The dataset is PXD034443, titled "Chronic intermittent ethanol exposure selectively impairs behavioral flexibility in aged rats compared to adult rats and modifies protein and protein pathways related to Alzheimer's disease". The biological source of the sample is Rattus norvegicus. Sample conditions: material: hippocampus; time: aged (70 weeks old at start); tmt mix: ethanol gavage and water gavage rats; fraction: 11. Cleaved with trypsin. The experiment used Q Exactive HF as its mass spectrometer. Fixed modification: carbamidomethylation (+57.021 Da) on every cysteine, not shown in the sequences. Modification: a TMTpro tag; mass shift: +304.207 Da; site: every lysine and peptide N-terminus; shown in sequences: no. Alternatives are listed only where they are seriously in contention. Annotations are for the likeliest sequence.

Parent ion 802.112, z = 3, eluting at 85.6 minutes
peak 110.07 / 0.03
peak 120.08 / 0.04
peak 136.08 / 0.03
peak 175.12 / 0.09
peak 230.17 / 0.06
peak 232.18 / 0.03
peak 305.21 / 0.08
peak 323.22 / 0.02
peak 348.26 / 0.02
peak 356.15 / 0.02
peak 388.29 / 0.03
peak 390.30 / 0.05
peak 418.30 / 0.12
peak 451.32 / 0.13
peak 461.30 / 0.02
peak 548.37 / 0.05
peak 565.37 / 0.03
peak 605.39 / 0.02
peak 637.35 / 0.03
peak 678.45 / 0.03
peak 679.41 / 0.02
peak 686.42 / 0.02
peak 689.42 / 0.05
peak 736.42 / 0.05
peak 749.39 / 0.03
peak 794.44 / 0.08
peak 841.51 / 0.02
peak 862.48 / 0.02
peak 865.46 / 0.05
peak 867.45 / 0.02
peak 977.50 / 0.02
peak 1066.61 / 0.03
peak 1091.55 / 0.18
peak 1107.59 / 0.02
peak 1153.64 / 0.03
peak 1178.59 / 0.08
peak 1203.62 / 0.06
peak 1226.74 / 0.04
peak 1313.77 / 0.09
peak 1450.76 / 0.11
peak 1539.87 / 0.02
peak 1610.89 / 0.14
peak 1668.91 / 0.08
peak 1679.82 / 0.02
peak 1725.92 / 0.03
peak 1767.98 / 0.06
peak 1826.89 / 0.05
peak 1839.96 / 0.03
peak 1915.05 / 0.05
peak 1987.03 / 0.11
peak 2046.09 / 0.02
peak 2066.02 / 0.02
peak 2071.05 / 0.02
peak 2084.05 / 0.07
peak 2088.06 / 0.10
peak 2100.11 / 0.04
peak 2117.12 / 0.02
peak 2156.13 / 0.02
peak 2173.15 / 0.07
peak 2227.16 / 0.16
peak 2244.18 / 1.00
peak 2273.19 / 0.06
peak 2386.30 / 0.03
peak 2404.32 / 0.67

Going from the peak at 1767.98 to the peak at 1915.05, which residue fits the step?
gap=147.07; residue=phenylalanine (F); residue mass=147.07

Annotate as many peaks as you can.
mz,ion
175.12,y1
637.35,y5
736.42,y6
865.46,y7
1091.55,y9
1178.59,y10
1610.89,y11
1725.92,y12
1839.96,y13
1987.03,y14
418.30,b1
565.37,b2
679.41,b3
794.44,b4
1226.74,b5
1313.77,b6
1539.87,b8
1668.91,b9
1767.98,b10
1915.05,b11
2046.09,b12
2117.12,b13
2100.11,b13-NH3
390.30,a1
2404.32,precursor
356.15,int. PEE
120.08,immonium F
305.21,whole tag

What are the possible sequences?
IFNDKSPEEVFMAIR
Confidence: 0.99

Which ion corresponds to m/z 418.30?
You are looking at b1 at m/z 418.30, which corresponds to the first residue (I), charge 1+.

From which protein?
Neurofibromin (Nf1, P97526), residues 2331 to 2345.